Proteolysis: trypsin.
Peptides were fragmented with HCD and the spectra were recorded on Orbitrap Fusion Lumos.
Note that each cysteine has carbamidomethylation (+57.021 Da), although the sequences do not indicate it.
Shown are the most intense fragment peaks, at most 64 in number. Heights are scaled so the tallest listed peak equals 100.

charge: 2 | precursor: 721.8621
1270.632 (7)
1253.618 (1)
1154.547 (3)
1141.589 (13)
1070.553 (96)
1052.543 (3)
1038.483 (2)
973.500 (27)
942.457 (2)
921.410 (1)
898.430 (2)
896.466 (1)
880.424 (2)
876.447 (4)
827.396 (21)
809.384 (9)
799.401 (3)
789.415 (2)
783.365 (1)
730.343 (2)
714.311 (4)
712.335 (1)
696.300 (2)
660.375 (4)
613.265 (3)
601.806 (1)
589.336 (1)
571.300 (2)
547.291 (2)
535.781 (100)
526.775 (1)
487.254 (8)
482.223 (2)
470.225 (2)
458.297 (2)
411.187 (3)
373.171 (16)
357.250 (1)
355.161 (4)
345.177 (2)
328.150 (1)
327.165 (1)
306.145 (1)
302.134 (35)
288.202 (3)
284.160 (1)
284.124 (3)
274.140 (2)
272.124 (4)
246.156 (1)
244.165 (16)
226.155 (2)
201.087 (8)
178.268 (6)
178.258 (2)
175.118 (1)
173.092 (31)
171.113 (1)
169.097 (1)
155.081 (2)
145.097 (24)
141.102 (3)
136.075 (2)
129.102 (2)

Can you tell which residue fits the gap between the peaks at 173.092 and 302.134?
The difference is 129.042, which corresponds to glutamate (E), residue mass 129.043.

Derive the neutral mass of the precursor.
That works out to 1441.710 Da: (m/z − 1.00728) × 2.

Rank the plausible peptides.
TAEAPPSEAMTLPK, almost certain

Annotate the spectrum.
129.10 -> y1-H2O, 141.10 -> internal AP-CO, 145.10 -> a2, 155.08 -> b2-H2O, 169.10 -> internal AP, 173.09 -> b2, 201.09 -> internal AE, 226.16 -> y2-H2O, 244.17 -> y2, 272.12 -> internal AEA, 274.14 -> a3, 284.12 -> b3-H2O, 302.13 -> b3, 345.18 -> a4, 355.16 -> b4-H2O, 357.25 -> y3, 373.17 -> b4, 411.19 -> internal PPSE, 458.30 -> y4, 470.23 -> b5, 482.22 -> internal PPSEA, 487.25 -> y9²⁺, 526.78 -> y10-H2O²⁺, 535.78 -> y10²⁺, 571.30 -> y11²⁺, 589.34 -> y5, 613.27 -> internal PPSEAM, 660.38 -> y6, 789.42 -> y7, 876.45 -> y8, 973.50 -> y9, 1052.54 -> y10-H2O, 1070.55 -> y10, 1141.59 -> y11, 1253.62 -> y12-NH3, 1270.63 -> y12

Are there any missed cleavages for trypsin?
No missed cleavages.

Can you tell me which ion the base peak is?
m/z 535.781 corresponds to y10²⁺, i.e. the last 10 residues (PPSEAMTLPK), charge 2+.

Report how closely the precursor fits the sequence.
Taking 721.8634 as the calculated m/z, the error equals -1.8 ppm.

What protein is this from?
Microtubule-associated protein (MAP2, A0A8I5R684, Papio anubis), residues 461 to 474.